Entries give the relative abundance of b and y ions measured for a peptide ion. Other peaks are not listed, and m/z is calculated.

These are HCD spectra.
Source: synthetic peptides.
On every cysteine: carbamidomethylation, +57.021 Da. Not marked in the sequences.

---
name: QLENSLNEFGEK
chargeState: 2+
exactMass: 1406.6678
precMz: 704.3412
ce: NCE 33
mzs: [147.1128, 242.1499, 276.1554, 333.1768, 371.1925, 480.2453, 485.2354, 609.2878, 723.3308, 836.4149, 923.4469, 1037.4899, 1166.5323, 1279.6165]
intensities: [99, 33, 84, 69, 19, 93, 5, 39, 100, 60, 84, 76, 89, 9]
ion: ["y1", "b2", "y2", "y3", "b3", "y4", "b4", "y5", "y6", "y7", "y8", "y9", "y10", "y11"]

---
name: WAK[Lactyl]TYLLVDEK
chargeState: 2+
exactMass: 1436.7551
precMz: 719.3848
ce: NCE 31
mzs: [147.1128, 258.1237, 276.1554, 458.2398, 490.2508, 559.2875, 590.8266, 603.3348, 716.4189, 879.4822, 980.5299, 1180.6460, 1251.6831]
intensities: [100, 28, 67, 28, 30, 15, 3, 28, 17, 45, 46, 33, 60]
ion: ["y1", "b2", "y2", "b3", "y4", "b4", "y9²⁺", "y5", "y6", "y7", "y8", "y9", "y10"]

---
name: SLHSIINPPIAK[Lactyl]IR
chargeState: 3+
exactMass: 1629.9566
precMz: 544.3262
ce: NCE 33
mzs: [175.1190, 201.1234, 288.2030, 338.1823, 385.2502, 425.2143, 431.7427, 433.7766, 488.3191, 538.2984, 559.3562, 651.3824, 672.4403, 765.4254, 769.4930, 862.4781, 866.5458, 980.5887]
intensities: [14, 7, 6, 16, 22, 25, 4, 52, 7, 16, 39, 13, 30, 27, 100, 23, 20, 3]
ion: ["y1", "b2", "y2", "b3", "y6²⁺", "b4", "b8²⁺", "y7²⁺", "y3", "b5", "y4", "b6", "y5", "b7", "y6", "b8", "y7", "y8"]

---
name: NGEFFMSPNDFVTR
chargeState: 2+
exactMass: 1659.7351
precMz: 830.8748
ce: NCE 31
mzs: [172.0717, 175.1190, 276.1666, 301.1143, 424.7167, 448.1827, 522.3035, 595.2511, 637.3304, 726.2916, 745.3427, 751.3734, 813.3236, 848.4261, 935.4581, 1066.4987, 1213.5670, 1360.6354, 1546.6995]
intensities: [69, 54, 20, 100, 1, 15, 27, 5, 4, 5, 3, 21, 5, 73, 93, 75, 35, 39, 1]
ion: ["b2", "y1", "y2", "b3", "y7²⁺", "b4", "y4", "b5", "y5", "b6", "y12²⁺", "y6", "b7", "y7", "y8", "y9", "y10", "y11", "y13"]

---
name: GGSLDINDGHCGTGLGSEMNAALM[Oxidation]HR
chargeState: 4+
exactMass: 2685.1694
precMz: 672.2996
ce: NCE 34
mzs: [115.0502, 175.1190, 202.0822, 286.6523, 312.1779, 315.1663, 322.1709, 357.6894, 414.7109, 430.1932, 459.2133, 480.2311, 572.2973, 588.2684, 616.7792, 643.3344, 673.3212, 701.8319, 714.3716, 780.8665, 828.4145, 959.4550, 1088.4976, 1175.5295, 1232.5510, 1341.5488]
intensities: [10, 43, 66, 8, 35, 15, 21, 18, 20, 18, 34, 12, 67, 8, 15, 85, 6, 13, 74, 9, 100, 45, 13, 10, 25, 10]
ion: ["b2", "y1", "b3", "y4²⁺", "y2", "b4", "y5²⁺", "y6²⁺", "y7²⁺", "b5", "y3", "y8²⁺", "y4", "y10²⁺", "y11²⁺", "y5", "y12²⁺", "y13²⁺", "y6", "y15²⁺", "y7", "y8", "y9", "y10", "y11", "b14"]